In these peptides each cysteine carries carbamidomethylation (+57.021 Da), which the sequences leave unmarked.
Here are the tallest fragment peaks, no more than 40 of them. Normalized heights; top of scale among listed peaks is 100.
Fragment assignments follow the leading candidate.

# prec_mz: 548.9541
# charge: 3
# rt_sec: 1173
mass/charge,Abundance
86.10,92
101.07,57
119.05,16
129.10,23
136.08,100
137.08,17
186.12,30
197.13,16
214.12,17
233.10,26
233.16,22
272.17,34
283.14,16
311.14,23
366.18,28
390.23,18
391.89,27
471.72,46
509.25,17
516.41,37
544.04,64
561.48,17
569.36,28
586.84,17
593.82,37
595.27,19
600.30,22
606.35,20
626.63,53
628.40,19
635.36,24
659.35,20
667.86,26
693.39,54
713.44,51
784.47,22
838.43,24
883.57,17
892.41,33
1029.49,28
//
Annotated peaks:
272.17 → y2+ +PR
713.44 → y6+
784.47 → y7+ +A
667.86 → y12++
311.14 → b2+ +YF
659.35 → y12-NH3++
283.14 → a2+
86.10 → imm. L/I
101.07 → imm. Q
136.08 → imm. Y
Candidates: {"YFQDGHIAILSQPR": 0.90}
Modified residues: none
Monoisotopic mass: 1643.8420 Da
Error: -0.9 ppm
Share of listed intensity explained: 35%
Bond coverage: 4 of 13
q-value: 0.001
Protein match: 3-oxoacid CoA-transferase (OXCT2, A0A9L0S1J1)
Residues: 276-289
Taxon: Equus caballus

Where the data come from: The biological material was derived from Equus caballus. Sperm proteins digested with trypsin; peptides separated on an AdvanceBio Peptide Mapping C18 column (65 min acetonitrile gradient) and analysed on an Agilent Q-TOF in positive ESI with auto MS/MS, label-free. Recorded for this sample: material: spermatozoa; method: reversed-phase UHPLC, positive ESI, Q-TOF, auto MS/MS, label-free. The digesting enzyme was trypsin. The method of fragmentation was CID.